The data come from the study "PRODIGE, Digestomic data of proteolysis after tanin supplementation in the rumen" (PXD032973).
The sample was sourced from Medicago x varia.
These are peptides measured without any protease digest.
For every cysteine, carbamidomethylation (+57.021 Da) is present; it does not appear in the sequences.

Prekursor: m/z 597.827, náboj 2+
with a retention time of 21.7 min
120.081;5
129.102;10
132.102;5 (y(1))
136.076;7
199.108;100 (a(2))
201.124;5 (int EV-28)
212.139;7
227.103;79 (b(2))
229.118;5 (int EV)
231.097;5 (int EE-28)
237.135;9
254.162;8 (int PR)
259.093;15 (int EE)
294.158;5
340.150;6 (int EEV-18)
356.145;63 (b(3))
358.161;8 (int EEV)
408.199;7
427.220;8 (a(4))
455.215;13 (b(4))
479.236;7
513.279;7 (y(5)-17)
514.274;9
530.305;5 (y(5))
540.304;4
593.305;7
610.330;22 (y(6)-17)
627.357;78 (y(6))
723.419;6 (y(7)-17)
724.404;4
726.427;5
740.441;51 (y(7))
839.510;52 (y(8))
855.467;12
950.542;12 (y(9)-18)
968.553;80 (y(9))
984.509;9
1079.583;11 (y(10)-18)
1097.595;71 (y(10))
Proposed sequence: PEEVLPRGNAL (0.99)
Modified residues: none
Molecular formula: C52H87N15O17
Monoisotopic mass: 1193.6404 Da
Cleavages seen: 7 of 10
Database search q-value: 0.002